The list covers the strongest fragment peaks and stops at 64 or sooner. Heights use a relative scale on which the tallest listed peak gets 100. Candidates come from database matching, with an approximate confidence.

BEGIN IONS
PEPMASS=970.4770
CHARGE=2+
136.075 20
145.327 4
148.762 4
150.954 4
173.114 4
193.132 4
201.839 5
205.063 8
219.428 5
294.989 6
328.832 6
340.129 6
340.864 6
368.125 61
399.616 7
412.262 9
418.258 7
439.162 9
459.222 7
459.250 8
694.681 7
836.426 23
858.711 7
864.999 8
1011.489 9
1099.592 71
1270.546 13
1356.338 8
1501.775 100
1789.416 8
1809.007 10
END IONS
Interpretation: M[Oxidation]GYAPFSAPAEEAAISALK
Confidence: high
Also possible: nothing close
Mods: oxidation on M1 | Calculated mass: 1938.9397 Da | Precursor mass error: -0.1 ppm | Explained intensity: 60% | Cleavages seen: 4 of 18 | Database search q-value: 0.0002 | Neutral mass: 1938.939 Da | Stretches of unproven order: M1-G2, P5-A8, P9-K19
Assigned peaks: {"imm(Y)": 136.075, "b2": 205.063, "a3": 340.129, "b3": 368.125, "b4": 439.162, "y11": 1099.592, "y15": 1501.775}

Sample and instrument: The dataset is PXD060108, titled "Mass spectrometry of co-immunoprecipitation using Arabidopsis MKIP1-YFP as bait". Sampled organism(s): Arabidopsis thaliana. The sample: strain: Col-0; extract: anti-YFP co-immunoprecipitate. The digestion used trypsin. Acquisition instrument: Q Exactive. The peak lists were processed by MaxQuant, which moves fragments of known charge to their 1+ m/z.